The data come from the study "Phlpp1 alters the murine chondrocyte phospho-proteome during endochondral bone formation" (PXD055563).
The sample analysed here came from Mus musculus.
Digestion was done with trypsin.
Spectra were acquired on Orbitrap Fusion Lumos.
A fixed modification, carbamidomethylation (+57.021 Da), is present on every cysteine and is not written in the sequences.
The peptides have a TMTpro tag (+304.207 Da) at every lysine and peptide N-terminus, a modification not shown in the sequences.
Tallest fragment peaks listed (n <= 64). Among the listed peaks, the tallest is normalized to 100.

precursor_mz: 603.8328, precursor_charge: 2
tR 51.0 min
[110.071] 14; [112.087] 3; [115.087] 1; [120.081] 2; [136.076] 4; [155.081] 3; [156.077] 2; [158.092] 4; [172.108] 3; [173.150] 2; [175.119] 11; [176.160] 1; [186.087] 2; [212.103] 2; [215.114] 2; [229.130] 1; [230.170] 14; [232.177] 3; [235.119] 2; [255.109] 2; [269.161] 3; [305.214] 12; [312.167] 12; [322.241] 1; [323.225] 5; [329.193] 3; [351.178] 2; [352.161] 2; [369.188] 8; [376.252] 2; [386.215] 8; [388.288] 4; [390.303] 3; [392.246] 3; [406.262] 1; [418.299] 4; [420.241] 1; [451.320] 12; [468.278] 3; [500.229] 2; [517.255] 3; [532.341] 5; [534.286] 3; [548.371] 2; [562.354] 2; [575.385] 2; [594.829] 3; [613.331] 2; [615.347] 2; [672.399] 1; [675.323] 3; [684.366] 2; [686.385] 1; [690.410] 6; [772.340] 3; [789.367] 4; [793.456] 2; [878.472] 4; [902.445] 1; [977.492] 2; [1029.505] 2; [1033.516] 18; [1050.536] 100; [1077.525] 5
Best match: LNASMGPGR
Probability: 99%
Modifications: only the fixed ones; Elemental formula: C44[13C]7H88N14[15N]2O15S; Theoretical neutral mass: 1205.6511 Da; Bond coverage: 6 of 8; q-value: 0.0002; Residues the ladder does not order: A3-S4, P7-G8
Interpreted peaks:
  175.119 y_1
  329.193 y_3
  386.215 y_4
  517.255 y_5
  675.323 y_7
  789.367 y_8
  418.299 b_1
  532.341 b_2
  690.410 b_4
  878.472 b_6
  158.092 y_1-NH3
  215.114 y_2-NH3
  312.167 y_3-NH3
  369.188 y_4-NH3
  500.229 y_5-NH3
  772.340 y_8-NH3
  672.399 b_4-H2O
  390.303 a_1
  575.385 a_3
  594.829 prec-H2O 2+
  212.103 GPG internal
  112.087 immonium R-NH3
  305.214 whole tag